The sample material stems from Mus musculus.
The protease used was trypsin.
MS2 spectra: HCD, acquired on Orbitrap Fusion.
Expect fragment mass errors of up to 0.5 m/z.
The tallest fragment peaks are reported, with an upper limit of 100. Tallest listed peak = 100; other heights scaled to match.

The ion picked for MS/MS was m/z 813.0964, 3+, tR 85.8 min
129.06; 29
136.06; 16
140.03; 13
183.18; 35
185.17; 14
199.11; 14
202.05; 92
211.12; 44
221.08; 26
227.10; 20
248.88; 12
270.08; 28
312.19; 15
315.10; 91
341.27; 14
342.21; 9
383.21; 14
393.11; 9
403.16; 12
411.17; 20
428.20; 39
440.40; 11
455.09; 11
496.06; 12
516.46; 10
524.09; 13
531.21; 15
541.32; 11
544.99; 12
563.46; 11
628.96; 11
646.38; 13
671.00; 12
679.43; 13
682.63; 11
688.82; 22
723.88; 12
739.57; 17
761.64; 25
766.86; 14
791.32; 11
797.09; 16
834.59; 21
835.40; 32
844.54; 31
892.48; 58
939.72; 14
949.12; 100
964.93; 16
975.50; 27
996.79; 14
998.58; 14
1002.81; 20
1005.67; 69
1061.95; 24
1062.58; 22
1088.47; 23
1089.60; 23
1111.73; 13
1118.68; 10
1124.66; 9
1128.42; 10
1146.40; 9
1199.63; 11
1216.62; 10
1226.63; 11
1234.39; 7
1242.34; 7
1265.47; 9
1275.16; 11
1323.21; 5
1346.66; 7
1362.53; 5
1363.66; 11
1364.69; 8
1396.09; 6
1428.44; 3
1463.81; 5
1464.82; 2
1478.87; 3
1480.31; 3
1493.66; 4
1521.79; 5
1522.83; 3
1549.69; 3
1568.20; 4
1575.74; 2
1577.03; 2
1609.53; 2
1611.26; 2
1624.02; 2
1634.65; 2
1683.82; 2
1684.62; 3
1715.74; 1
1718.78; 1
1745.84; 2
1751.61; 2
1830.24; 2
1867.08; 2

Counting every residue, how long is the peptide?
It contains 22 residues.

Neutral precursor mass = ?
2436.267 Da, which is the difference m/z − 1.00728 multiplied by 3.

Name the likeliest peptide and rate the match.
* SNLLILDFGTFQLNSKDQGAQK (99%)

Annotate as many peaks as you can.
129.06 → y1-H2O
202.05 → b2
315.10 → b3
403.16 → y4
411.17 → b4-NH3
428.20 → b4
531.21 → y5
541.32 → b5
544.99 → y10++
646.38 → y6
671.00 → y18+++
682.63 → y12++
761.64 → y14++
835.40 → y15++
892.48 → y16++
949.12 → y17++
975.50 → y9
1005.67 → y18++
1061.95 → y19++
1088.47 → y10
1118.68 → y20++
1146.40 → b21++
1216.62 → y11
1346.66 → y12-NH3
1363.66 → y12
1364.69 → y12 M+1
1521.79 → y14
1522.83 → y14 M+1

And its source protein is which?
Intermembrane lipid transfer protein VPS13C (Vps13c, Q8BX70), residues 710 to 731.

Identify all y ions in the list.
y4, y5, y6, y9, y10, y11, y12, y14, y15, y16, y17, y18, y19 and y20.